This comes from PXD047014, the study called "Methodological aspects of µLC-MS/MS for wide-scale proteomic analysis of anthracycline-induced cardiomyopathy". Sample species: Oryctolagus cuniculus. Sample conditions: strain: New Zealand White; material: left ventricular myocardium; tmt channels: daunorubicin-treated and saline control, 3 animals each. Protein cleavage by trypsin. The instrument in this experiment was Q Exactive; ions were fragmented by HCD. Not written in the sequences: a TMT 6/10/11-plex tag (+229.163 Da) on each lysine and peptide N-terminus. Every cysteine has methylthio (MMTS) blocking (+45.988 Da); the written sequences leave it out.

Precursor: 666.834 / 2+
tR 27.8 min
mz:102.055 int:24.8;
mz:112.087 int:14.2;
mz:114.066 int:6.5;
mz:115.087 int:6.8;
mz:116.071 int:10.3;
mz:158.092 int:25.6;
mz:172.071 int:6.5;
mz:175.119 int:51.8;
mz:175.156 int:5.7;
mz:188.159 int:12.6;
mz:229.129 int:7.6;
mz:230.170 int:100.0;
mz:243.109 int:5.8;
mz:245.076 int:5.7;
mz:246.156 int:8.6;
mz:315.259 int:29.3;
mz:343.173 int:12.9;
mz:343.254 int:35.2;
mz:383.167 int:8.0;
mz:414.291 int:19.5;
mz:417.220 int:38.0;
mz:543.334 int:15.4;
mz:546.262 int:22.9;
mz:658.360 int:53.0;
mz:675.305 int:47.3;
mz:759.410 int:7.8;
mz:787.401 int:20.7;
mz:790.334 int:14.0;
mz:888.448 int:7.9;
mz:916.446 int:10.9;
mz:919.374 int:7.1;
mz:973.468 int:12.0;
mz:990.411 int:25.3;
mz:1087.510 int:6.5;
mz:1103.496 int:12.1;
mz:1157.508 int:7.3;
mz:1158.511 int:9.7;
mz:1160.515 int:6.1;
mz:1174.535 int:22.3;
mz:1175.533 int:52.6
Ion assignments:
m/z 175.119: y1
m/z 246.156: y2
m/z 417.220: y4
m/z 546.262: y5
m/z 675.305: y6
m/z 790.334: y7
m/z 919.374: y8
m/z 990.411: y9
m/z 343.254: b1
m/z 414.291: b2
m/z 543.334: b3
m/z 658.360: b4
m/z 787.401: b5
m/z 916.446: b6
m/z 973.468: b7
m/z 1087.510: b8
m/z 158.092: y1-NH3
m/z 229.129: y2-NH3
m/z 343.173: y3-NH3
m/z 315.259: a1
m/z 759.410: a5
m/z 888.448: a6
m/z 172.071: int. GN
m/z 243.109: int. GNA
m/z 245.076: int. ED
m/z 102.055: imm. E
m/z 112.087: imm. R-NH3
m/z 230.170: whole tag
Possible peptides:
- LAEDEEGNAR, 0.99
Mods: only the fixed ones
Chemical formula: C51[13C]4H90N15[15N]O22
Explained intensity: 80%
Backbone bonds with an ion: 9 of 9
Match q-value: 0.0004
Residues whose order the peaks leave open: none